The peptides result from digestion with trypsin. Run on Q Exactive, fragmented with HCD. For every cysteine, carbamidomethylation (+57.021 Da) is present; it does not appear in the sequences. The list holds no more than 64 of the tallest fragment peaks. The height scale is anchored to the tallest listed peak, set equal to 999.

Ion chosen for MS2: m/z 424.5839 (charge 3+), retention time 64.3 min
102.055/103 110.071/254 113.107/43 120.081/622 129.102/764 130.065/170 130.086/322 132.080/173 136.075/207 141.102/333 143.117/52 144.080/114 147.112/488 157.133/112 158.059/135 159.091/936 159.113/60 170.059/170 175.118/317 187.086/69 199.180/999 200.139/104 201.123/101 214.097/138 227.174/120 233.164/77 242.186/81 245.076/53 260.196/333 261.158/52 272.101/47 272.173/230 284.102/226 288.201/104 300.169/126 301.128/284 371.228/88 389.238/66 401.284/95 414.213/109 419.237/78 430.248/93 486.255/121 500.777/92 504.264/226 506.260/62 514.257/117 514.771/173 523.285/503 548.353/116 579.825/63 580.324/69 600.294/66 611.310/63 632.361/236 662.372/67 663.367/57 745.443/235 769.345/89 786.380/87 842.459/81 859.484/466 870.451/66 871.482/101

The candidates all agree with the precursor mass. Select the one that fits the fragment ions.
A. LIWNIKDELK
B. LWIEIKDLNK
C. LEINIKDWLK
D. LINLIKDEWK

LIWNIKDELK, listed as A. Matched fragment ions of the b and y series: 11 for A, 6 for B, 3 for C and 4 for D.

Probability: 0.99
Peaks accounted for: {"199.180": "a(2)+", "159.091": "imm W", "129.102": "y(1)-H2O+", "523.285": "y(8)++", "147.112": "y(1)+", "859.484": "y(7)+", "260.196": "y(2)+", "130.086": "y(1)-NH3+", "301.128": "int(WN)", "632.361": "y(5)+", "745.443": "y(6)+", "272.173": "int(IW-CO)", "504.264": "y(4)+", "514.771": "y(8)-NH3++", "300.169": "int(IW)", "486.255": "y(4)-H2O+", "227.174": "b(2)+", "414.213": "int(IWN)", "102.055": "imm E", "430.248": "y(7)++", "371.228": "y(3)-H2O+", "842.459": "y(7)-NH3+", "242.186": "y(2)-H2O+", "580.324": "y(9)++ M+1", "389.238": "y(3)+", "579.825": "y(9)++", "245.076": "int(DE)"}